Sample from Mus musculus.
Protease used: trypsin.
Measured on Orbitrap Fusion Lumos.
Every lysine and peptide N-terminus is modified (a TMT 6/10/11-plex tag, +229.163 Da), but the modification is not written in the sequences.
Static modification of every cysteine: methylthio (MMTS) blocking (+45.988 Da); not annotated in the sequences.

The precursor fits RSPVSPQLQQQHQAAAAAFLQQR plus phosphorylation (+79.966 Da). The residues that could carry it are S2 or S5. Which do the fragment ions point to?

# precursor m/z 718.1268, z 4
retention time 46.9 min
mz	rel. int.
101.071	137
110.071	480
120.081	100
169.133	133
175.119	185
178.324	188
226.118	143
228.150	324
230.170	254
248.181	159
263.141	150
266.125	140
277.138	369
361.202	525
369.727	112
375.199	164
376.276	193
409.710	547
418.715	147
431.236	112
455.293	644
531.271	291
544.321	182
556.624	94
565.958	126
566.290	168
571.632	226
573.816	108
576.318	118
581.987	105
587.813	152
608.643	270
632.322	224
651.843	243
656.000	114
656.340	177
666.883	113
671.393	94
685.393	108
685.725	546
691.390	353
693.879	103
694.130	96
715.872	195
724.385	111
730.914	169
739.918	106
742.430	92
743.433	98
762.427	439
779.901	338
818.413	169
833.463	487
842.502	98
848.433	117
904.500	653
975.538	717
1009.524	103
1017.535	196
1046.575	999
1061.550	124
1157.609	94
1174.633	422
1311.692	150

The modification resides on S2; written in full, RS(+79.97)PVSPQLQQQHQAAAAAFLQQR. Localization to S2 is in line with b2^2 at 277.138 and b4^2 at 375.199; localization to S5 is not.

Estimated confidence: confident
Peaks accounted for: 101.071 is imm(Q), 110.071 is imm(H), 120.081 is imm(F), 175.119 is y1, 226.118 is int(PQ), 228.150 is b2-98^2, 230.170 is tag ion, 266.125 is int(QH), 277.138 is b2^2, 369.727 is b5-98^2, 375.199 is b4^2, 409.710 is b5-18^2, 418.715 is b5^2, 431.236 is y3, 455.293 is b2-98, 531.271 is b7^2, 544.321 is y4, 565.958 is b12^3, 566.290 is b12^3 13C, 587.813 is b8^2, 608.643 is b13^3, 632.322 is b14^3, 651.843 is b9^2, 656.000 is b15^3, 656.340 is b15^3 13C, 666.883 is b10-98^2, 691.390 is y5, 715.872 is b10^2, 730.914 is b11-98^2, 762.427 is y6, 779.901 is b11^2, 818.413 is b5-18, 833.463 is y7, 848.433 is b12^2, 904.500 is y8, 975.538 is y9, 1017.535 is y18^2, 1046.575 is y10, 1311.692 is y12